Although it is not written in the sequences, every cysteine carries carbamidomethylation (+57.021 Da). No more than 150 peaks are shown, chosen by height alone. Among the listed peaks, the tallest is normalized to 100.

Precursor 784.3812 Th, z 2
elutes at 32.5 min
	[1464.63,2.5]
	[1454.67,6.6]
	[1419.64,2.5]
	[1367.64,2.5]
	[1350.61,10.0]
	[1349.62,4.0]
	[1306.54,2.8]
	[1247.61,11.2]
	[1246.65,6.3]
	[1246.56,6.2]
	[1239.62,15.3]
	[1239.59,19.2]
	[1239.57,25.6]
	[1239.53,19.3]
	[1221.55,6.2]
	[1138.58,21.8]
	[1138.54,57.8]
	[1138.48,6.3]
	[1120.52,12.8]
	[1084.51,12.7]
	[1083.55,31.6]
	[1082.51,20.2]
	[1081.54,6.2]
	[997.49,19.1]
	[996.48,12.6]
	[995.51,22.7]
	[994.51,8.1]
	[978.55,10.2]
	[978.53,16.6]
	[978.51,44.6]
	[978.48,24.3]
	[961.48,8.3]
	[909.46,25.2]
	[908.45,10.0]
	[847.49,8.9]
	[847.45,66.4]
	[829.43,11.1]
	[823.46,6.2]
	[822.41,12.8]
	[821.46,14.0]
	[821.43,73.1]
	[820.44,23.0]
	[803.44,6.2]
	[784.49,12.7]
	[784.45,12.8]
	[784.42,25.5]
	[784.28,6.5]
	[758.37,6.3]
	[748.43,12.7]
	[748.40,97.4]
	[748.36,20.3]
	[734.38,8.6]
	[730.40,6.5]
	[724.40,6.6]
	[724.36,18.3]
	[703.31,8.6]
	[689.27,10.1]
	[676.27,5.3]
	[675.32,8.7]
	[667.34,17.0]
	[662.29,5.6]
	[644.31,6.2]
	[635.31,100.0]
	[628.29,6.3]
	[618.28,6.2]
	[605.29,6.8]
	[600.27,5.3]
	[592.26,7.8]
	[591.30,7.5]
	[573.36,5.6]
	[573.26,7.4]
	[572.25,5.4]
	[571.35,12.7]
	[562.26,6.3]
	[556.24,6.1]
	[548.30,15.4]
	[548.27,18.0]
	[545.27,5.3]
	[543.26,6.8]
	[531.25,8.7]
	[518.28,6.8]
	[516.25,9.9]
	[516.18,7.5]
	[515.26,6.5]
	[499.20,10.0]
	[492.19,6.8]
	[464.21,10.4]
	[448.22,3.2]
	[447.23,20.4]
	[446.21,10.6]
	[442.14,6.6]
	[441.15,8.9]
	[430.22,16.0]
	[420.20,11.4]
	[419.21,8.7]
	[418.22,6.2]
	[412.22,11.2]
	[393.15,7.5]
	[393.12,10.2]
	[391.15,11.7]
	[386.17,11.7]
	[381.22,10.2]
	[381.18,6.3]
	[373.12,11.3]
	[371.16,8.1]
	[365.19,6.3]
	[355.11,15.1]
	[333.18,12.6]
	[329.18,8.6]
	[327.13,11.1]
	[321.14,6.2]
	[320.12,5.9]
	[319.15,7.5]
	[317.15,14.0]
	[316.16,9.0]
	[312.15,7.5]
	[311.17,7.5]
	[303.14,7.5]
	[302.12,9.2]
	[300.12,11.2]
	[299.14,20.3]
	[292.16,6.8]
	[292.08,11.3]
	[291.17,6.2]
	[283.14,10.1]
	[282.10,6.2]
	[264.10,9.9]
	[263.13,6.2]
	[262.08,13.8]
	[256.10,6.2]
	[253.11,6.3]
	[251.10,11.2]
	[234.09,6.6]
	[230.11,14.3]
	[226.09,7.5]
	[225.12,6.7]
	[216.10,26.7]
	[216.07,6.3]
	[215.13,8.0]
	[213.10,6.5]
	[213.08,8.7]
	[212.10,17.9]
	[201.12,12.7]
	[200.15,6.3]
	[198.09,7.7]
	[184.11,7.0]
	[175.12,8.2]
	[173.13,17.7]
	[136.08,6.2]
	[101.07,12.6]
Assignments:
m/z 175.12: y(1) +R
m/z 333.18: y(3) +TG
m/z 447.23: y(4) +N
m/z 548.27: y(5) +T
m/z 635.31: y(6) +S
m/z 748.40: y(7) +I
m/z 847.45: y(8) +V
m/z 978.51: y(9) +M
m/z 1138.54: y(10) +C
m/z 1239.59: y(11) +T
m/z 1367.64: y(12) +Q
m/z 1454.67: y(13) +S
m/z 201.12: b(2) +LS
m/z 329.18: b(3) +Q
m/z 430.22: b(4) +T
m/z 316.16: y(3)-NH3
m/z 531.25: y(5)-NH3
m/z 618.28: y(6)-NH3
m/z 829.43: y(8)-H2O
m/z 961.48: y(9)-NH3
m/z 1120.52: y(10)-H2O
m/z 1221.55: y(11)-H2O
m/z 1349.62: y(12)-H2O
m/z 1350.61: y(12)-NH3
m/z 675.32: y(12)-H2O++
m/z 311.17: b(3)-H2O
m/z 312.15: b(3)-NH3
m/z 412.22: b(4)-H2O
m/z 572.25: b(5)-H2O
m/z 173.13: a(2)
Suggested sequence: LSQTCMVISTNTGR
Probability: 99%
Modified residues: only the fixed ones | Calculated monoisotopic mass: 1566.7494 Da | Error: -1.0 ppm | Bond coverage: 12 of 13 | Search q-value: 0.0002 | Protein match: Cytoplasmic dynein 2 heavy chain 1 (Dync2h1, Q45VK7) | Neutral mass: 1566.748 Da

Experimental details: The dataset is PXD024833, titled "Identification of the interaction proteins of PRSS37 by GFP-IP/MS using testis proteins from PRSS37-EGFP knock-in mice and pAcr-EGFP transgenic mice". The analysed material came from Mus musculus. Sample details: material: testis; genotype: PRSS37-EGFP knock-in heterozygous; extract: anti-GFP immunoprecipitation. Digest: trypsin. Instrument: TripleTOF 5600.